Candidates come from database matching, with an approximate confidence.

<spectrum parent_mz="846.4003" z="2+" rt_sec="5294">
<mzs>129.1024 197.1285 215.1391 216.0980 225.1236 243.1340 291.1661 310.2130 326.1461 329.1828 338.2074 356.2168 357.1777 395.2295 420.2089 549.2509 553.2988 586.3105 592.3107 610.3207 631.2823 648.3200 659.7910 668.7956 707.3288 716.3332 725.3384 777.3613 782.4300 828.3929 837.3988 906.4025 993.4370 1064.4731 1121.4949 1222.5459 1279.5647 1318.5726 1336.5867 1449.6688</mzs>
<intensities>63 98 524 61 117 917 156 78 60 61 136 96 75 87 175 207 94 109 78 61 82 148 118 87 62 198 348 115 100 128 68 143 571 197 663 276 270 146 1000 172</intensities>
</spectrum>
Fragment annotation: 129.1024 is y1-H2O, 215.1391 is a2, 216.0980 is internal GGT, 225.1236 is b2-H2O, 243.1340 is b2, 291.1661 is y3, 329.1828 is internal IGGT, 338.2074 is b3-H2O, 356.2168 is b3, 395.2295 is b4-H2O, 420.2089 is y4, 549.2509 is y5, 553.2988 is b6-H2O, 610.3207 is b7-H2O, 648.3200 is y6, 659.7910 is y14-H2O^2+, 668.7956 is y14^2+, 716.3332 is y15-H2O^2+, 725.3384 is y15^2+, 777.3613 is y7, 837.3988 is p-H2O^2+, 906.4025 is y8, 993.4370 is y9, 1064.4731 is y10, 1121.4949 is y11, 1222.5459 is y12, 1279.5647 is y13, 1318.5726 is y14-H2O, 1336.5867 is y14, 1449.6688 is y15
Match: ELIGGTGASEEVEEGSK
Match confidence: 99%
Next best: none
Chemical formula: C69H114N18O31
Bond coverage: 13 of 16
Species: Drosophila melanogaster
Residues whose order the peaks leave open: E1-L2, G15-K17

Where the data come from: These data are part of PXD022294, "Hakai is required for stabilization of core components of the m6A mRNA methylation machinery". The sample originates from Drosophila melanogaster. The sample: strain: S2R+; material: cells; genotype: control knockdown (lacZ dsRNA). The proteins underwent trypsin digestion. Spectra were acquired by HCD fragmentation; the instrument was Q Exactive Plus.